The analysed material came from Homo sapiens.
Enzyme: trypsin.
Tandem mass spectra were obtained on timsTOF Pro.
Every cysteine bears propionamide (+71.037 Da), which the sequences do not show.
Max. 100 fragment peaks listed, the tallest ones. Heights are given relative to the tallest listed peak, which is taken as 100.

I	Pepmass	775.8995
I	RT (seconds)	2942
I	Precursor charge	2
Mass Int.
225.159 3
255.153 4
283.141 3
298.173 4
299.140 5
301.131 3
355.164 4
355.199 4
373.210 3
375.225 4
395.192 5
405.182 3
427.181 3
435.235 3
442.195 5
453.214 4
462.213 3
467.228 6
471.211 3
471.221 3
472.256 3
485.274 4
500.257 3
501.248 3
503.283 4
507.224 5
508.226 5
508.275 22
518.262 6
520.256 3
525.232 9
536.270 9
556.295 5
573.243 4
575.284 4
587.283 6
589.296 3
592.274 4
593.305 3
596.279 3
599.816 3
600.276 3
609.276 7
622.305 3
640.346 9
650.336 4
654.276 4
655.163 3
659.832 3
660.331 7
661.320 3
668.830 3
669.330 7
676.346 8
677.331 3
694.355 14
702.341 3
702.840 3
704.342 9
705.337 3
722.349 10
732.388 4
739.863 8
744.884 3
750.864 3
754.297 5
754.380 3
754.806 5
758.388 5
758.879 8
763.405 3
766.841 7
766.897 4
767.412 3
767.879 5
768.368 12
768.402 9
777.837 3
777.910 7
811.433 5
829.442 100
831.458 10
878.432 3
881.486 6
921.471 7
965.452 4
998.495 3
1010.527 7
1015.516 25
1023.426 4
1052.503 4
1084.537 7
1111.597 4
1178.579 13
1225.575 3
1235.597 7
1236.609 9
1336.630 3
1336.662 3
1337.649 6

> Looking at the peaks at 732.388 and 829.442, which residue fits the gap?
That is a gap of 97.054, so it matches proline (P) (residue mass 97.053).

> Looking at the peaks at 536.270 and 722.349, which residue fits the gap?
Here the gap is 186.079, a match for tryptophan (W) with its residue mass of 186.079.

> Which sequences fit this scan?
{"LTTGYWPTQSATPK": "99%"}

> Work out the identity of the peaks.
503.28 = y5, 732.39 = y7, 829.44 = y8, 1015.52 = y9, 1178.58 = y10, 1235.60 = y11, 1336.66 = y12, 668.83 = y12^2+, 373.21 = b4, 536.27 = b5, 722.35 = b6, 485.27 = y5-H2O, 811.43 = y8-H2O, 998.50 = y9-NH3, 659.83 = y12-H2O^2+, 298.17 = b3-H2O, 355.20 = b4-H2O, 518.26 = b5-H2O, 704.34 = b6-H2O, 508.28 = a5, 694.36 = a6, 766.90 = precursor-H2O^2+, 1236.61 = y11 13C

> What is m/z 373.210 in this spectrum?
The peak at m/z 373.210 is assigned to b4, which represents the first 4 residues (LTTG), charge 1+.

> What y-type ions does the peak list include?
y5, y7, y8, y9, y10, y11 and y12.

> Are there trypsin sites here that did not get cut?
No missed cleavages.